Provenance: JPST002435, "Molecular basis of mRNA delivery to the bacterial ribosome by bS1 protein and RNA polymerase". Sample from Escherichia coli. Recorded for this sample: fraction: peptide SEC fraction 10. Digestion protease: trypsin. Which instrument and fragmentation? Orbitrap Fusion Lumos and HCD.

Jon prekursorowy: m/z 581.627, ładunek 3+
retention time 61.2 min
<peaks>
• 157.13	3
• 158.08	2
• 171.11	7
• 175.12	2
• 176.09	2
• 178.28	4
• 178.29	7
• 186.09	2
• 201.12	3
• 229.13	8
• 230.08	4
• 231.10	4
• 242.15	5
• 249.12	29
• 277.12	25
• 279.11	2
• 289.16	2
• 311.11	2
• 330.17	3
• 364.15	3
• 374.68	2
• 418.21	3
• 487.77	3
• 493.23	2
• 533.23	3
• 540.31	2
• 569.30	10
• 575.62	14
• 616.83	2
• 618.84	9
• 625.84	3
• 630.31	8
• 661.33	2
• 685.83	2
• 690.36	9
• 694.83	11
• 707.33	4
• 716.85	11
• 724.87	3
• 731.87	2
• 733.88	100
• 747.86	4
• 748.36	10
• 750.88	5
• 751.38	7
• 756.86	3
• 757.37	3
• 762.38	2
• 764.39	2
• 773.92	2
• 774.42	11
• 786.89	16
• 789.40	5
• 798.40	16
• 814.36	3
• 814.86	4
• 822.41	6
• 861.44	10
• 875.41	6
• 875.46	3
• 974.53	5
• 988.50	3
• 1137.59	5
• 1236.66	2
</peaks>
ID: FESE(me)VYILSKDEGGR [probable, 90%]
PTMs: methylation on E4
Calculated mass: 1741.8523 Da
Intensity explained: 63%
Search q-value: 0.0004
Protein: Elongation factor Tu (tufA, P0A6N3)
Protein positions: 305-319
Order not fixed by the main ion series: none
Fragment ions:
* 175.12 = y1
* 289.16 = y3
* 418.21 = y4
* 533.23 = y5
* 661.33 = y6
* 748.36 = y7
* 374.68 = y7++
* 861.44 = y8
* 974.53 = y9
* 487.77 = y9++
* 1137.59 = y10
* 569.30 = y10++
* 1236.66 = y11
* 618.84 = y11++
* 690.36 = y12++
* 733.88 = y13++
* 798.40 = y14++
* 277.12 = b2
* 364.15 = b3
* 724.87 = y13-H2O++
* 789.40 = y14-H2O++
* 747.86 = b13-NH3++
* 249.12 = a2
* 575.62 = precursor-H2O+++
* 201.12 = int(LS)
* 231.10 = int(SE(me))
* 330.17 = int(SE(me)V)
* 493.23 = int(SE(me)VY)